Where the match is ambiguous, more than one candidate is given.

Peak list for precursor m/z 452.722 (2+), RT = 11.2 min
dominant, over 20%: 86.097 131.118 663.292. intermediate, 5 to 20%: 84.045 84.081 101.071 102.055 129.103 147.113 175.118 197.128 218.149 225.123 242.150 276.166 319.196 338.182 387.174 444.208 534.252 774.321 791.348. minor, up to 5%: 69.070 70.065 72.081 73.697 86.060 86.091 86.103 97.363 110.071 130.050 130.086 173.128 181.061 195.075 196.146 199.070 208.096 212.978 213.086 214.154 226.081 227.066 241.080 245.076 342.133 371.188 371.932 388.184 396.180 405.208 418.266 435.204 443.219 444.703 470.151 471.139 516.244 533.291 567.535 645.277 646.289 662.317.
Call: IQEEETR [99%]
Chemical formula: C36H61N11O16
Calculated mass: 903.4298 Da
Share of listed intensity explained: 63%
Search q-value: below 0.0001
Precursor neutral mass: 903.429 Da
Matched peaks: immonium E-18 (84.05), immonium L/I (86.10), immonium Q (101.07), immonium E (102.06), y1 (175.12), a2 (214.15), b2-17 (225.12), b2 (242.15), y2 (276.17), b3 (371.19), y6-18^2+ (387.17), y3-17 (388.18), y6^2+ (396.18), y3 (405.21), parent-17^2+ (444.21), y4-18 (516.24), y4 (534.25), y5-18 (645.28), y5 (663.29), y6-17 (774.32), y6 (791.35)

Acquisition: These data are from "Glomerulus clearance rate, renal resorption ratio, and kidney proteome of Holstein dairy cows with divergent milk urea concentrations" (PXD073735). The sample was sourced from Bos taurus. Sample details: strain: German Holstein; material: kidney cortex and medulla; medium: total mixed ration, 15% crude protein. Protease used: trypsin. Instrument used: Q Exactive HF.